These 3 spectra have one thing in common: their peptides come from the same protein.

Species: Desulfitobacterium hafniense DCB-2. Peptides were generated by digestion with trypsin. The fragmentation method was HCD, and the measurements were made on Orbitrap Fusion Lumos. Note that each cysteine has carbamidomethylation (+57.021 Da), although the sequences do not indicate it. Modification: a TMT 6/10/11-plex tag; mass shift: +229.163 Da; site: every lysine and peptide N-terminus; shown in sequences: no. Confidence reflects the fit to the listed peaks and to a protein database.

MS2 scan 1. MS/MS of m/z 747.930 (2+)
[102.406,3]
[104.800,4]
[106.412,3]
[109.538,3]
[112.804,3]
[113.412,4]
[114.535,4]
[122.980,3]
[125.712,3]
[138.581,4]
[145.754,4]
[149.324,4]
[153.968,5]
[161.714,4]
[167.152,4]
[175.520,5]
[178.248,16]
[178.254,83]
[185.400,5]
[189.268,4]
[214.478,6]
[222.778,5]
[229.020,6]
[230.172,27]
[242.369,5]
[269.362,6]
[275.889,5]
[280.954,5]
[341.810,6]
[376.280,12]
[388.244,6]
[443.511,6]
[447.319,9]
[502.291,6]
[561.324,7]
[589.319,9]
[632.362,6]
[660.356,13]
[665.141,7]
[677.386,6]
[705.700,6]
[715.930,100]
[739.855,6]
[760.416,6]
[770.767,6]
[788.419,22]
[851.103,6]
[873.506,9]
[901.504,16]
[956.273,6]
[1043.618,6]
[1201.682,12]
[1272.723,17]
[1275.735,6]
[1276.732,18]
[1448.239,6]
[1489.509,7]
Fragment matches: p-CH4SO++ (715.93), whole tag (230.17), b7 (788.42), b8 (901.50), b6 (660.36), y1 (376.28), a8 (873.51), y2 (447.32), b5 (589.32), a5 (561.32), b4 (502.29), y9-CH4SO (1043.62), b2 (388.24), a6 (632.36)
Top candidate: SAGGSAQLM[+15.9949]AK - confident, 99%

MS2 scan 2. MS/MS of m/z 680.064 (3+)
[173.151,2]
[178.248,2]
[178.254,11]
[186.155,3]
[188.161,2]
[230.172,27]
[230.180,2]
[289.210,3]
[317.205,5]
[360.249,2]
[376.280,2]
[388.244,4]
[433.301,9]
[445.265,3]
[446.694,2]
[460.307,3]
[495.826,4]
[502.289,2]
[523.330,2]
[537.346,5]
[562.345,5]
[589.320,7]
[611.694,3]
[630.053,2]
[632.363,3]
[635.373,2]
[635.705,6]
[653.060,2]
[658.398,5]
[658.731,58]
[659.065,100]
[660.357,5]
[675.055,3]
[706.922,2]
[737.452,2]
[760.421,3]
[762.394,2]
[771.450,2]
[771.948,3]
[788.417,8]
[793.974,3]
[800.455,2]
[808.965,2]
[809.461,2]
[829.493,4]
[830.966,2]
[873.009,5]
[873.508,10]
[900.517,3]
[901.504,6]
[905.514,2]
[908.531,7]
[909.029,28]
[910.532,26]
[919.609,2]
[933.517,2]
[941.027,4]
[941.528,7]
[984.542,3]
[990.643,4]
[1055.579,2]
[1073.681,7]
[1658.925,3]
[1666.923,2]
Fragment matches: p-CH4SO+++ isotope (659.07), p-CH4SO+++ (658.73), whole tag (230.17), a8 (873.51), y2 (433.30), b7 (788.42), y6-CH4SO (1073.68), b5 (589.32), b8 (901.50), b6 (660.36), b1 (317.21), y3 (562.35), b2 (388.24), y5++ (495.83), y5 (990.64), b9-CH4SO (984.54), b3 (445.27), a1 (289.21), a7 (760.42), y4++ (460.31), a6 (632.36), b4 (502.29), y1 (376.28), a2 (360.25), y4 (919.61), b10-CH4SO (1055.58)
Top candidate: SAGGSAQLM[+15.9949]AKEGK - confident, 99%

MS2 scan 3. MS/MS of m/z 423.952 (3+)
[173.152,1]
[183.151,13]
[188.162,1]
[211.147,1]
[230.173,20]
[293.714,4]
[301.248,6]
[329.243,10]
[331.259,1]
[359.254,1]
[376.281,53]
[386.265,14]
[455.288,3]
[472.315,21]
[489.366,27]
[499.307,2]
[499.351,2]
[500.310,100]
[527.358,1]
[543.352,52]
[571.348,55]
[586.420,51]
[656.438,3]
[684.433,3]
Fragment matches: b3 (500.31), b4 (571.35), y1 (376.28), a4 (543.35), y3 (586.42), y2 (489.37), a3 (472.32), whole tag (230.17), b2 (386.27), internal-LP-CO (183.15), b1 (329.24), a1 (301.25), y3++ (293.71), a5 (656.44), b5 (684.43), internal-LP (211.15), y1-NH3 (359.25)
Top candidate: VGNALPIK - confident, 99%

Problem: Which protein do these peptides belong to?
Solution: Large ribosomal subunit protein uL2 (rplB, B8G1W9).

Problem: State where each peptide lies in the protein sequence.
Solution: VGNALPIK (126-133), SAGGSAQLMAK (157-167), SAGGSAQLMAKEGK (157-170).

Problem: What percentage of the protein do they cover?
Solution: Residue count: 22 covered of 276 total (8%).